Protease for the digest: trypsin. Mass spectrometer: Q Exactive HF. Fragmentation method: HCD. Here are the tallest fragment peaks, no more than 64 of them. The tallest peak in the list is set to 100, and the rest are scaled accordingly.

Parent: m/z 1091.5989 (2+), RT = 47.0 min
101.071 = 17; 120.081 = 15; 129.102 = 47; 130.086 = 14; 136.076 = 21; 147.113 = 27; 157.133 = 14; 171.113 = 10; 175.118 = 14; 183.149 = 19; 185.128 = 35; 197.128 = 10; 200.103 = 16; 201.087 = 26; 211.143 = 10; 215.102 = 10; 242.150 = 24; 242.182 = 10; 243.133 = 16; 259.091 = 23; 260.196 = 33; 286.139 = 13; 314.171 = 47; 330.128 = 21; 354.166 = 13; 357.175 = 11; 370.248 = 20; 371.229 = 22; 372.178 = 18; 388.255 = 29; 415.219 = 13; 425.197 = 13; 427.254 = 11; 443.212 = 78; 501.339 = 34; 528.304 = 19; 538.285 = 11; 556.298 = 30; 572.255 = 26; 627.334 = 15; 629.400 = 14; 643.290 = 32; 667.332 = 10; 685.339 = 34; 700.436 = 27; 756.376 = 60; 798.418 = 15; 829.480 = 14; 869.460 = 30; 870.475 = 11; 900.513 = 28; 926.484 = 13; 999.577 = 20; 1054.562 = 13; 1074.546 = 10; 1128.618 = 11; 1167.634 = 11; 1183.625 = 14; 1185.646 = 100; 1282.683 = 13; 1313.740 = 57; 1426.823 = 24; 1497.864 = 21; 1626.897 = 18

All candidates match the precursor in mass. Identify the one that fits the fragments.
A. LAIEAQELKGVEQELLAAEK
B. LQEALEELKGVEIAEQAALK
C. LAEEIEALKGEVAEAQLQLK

Option C. Matched fragment ions of the b and y series: 3 for A, 7 for B and 24 for C.

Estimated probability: 99%
Peak labels: 147.113: y1 | 260.196: y2 | 388.255: y3 | 501.339: y4 | 629.400: y5 | 700.436: y6 | 829.480: y7 | 900.513: y8 | 999.577: y9 | 1128.618: y10 | 1185.646: y11 | 1313.740: y12 | 1426.823: y13 | 1497.864: y14 | 1626.897: y15 | 185.128: b2 | 314.171: b3 | 443.212: b4 | 556.298: b5 | 685.339: b6 | 756.376: b7 | 869.460: b8 | 1183.625: b11 | 1282.683: b12 | 129.102: y1-H2O | 130.086: y1-NH3 | 371.229: y3-NH3 | 1167.634: y11-H2O | 425.197: b4-H2O | 538.285: b5-H2O | 667.332: b6-H2O | 157.133: a2 | 415.219: a4 | 528.304: a5 | 171.113: internal-VA | 200.103: internal-AQ | 201.087: internal-AE | 242.150: internal-QL | 243.133: internal-EI | 259.091: internal-EE | 286.139: internal-GEV | 330.128: internal-AEE | 354.166: internal-EEI-H2O | 357.175: internal-GEVA | 372.178: internal-EEI | 427.254: internal-IEAL | 101.071: imm Q